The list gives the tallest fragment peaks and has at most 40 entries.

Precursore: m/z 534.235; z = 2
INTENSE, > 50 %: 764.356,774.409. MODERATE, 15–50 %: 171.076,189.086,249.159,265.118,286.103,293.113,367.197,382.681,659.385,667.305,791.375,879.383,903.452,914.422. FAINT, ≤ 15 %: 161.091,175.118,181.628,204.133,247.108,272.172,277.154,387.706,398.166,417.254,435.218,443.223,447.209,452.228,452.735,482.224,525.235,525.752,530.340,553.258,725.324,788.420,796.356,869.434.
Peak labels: 764.36 = y7, 879.38 = y8, 171.08 = b2-H2O, 286.10 = b3-H2O, 382.68 = y7²⁺, 667.31 = y6, 367.20 = y3, 189.09 = b2, 398.17 = internal-DPNA, 161.09 = a2, 553.26 = y5, 204.13 = y2, 482.22 = y4, 525.24 = precursor-H2O²⁺
Possible identities: {"STDPNADYGK": "confident"}
PTMs: none; Chemical formula: C44H66N12O19; Calculated monoisotopic mass: 1066.4567 Da; Matched intensity: 45%; Bonds covered: 7 of 9; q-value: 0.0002; Source protein: Citrate synthase, mitochondrial (CIT1, P00890); Location: 240-249; Organism: Saccharomyces cerevisiae; Order not shown by the fragments: S1-T2, G9-K10

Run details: The sample under study is from Saccharomyces cerevisiae. Vacuole isolation from stationary-phase cells; digestion with the Preomics iST kit; label-free DDA on an Orbitrap Eclipse with FAIMS (-45/-65 V); Proteome Discoverer search against UniProt yeast, 1% FDR. Experimental condition: strain: BY4741; material: isolated vacuoles; genotype: vps35 deletion; time: stationary phase. The protease here was trypsin. Acquisition details: instrument Orbitrap Eclipse, fragmentation HCD.